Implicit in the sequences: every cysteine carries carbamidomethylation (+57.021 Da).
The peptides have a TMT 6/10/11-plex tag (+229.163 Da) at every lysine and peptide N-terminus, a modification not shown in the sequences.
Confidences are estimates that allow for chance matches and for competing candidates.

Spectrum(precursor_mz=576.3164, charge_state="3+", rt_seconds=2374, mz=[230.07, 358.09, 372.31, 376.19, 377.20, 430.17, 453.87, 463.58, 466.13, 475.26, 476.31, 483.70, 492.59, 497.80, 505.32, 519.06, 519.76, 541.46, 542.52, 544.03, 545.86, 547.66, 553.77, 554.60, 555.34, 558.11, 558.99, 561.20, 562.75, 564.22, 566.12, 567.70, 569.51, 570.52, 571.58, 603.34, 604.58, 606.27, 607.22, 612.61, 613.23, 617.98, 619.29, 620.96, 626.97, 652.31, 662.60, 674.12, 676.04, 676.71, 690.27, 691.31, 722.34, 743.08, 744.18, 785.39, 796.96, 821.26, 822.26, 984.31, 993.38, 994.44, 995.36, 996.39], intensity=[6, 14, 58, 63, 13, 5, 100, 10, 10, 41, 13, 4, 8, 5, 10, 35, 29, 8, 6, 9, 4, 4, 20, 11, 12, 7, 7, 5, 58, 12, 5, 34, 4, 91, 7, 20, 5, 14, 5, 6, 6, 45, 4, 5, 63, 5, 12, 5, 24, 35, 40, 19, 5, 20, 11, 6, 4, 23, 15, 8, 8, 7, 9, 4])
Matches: {"VNYHYMSQVK": "confident"}
PTMs: only the fixed ones
Calculated monoisotopic mass: 1725.9278 Da
Bonds covered: 7 of 9
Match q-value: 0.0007
Source protein: Dual E2 ubiquitin-conjugating enzyme/E3 ubiquitin-protein ligase BIRC6 (Birc6, O88738)
Residues: 4580-4589
Observed mass: 1725.927 Da
What each peak is:
358.09 y1-H2O
372.31 b4++
376.19 y1
377.20 y1 iso1
453.87 b5++
475.26 y2
476.31 y2 iso1
483.70 y6-H2O++
519.06 b6++
553.77 b7-H2O++
561.20 y7++
562.75 b7++
570.52 precursor-H2O+++
603.34 y3
606.27 b3
607.22 b3 iso1
626.97 b8++
676.71 b9++
690.27 y4
691.31 y4 iso1
821.26 y5
822.26 y5 iso1

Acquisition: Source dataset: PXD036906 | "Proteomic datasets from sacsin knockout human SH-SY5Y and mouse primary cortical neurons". Sample: Mus musculus. Protein digestion was performed with trypsin. Tandem mass spectra were obtained by CID. Fragments were measured at unit resolution, so match them within 0.5 m/z.